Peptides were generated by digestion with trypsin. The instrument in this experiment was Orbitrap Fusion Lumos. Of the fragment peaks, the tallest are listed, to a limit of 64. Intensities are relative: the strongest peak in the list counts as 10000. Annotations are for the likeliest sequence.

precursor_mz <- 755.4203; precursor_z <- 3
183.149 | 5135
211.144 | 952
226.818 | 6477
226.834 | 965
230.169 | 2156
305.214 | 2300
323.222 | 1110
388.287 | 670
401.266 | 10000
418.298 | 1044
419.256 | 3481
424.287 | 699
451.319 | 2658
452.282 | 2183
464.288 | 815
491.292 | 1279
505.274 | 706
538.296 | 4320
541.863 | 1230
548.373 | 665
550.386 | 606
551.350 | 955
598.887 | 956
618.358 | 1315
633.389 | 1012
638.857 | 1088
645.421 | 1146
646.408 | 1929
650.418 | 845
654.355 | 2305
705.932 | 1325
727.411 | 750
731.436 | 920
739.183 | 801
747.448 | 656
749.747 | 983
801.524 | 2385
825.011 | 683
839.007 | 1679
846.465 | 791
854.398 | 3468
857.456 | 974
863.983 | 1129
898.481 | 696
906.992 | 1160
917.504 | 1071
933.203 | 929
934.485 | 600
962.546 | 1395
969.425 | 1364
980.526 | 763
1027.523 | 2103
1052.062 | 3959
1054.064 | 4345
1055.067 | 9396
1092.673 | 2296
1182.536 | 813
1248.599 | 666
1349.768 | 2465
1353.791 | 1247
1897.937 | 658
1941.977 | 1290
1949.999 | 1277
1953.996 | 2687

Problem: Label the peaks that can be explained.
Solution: 538.296 (y4+), 854.398 (y7+), 969.425 (y8+), 1182.536 (y10+), 857.456 (y12++), 906.992 (y13++), 452.282 (b1+), 551.350 (b2+), 650.418 (b3+), 541.863 (b4++), 598.887 (b5++), 705.932 (b7++), 863.983 (b10++), 424.287 (a1+), 749.747 (precursor-NH3+++), 305.214 (cleaved tag)

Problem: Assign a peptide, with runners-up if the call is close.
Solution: (tmtpro)-FVVK(tmtpro)NVDNSDSYLR
Confidence: 99%

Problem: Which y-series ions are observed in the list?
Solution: y4, y7, y8, y10, y12 and y13.

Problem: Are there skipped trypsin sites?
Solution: It contains 1, located after K4.

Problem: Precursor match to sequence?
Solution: The computed m/z is 755.4225; the error is therefore -3.0 ppm.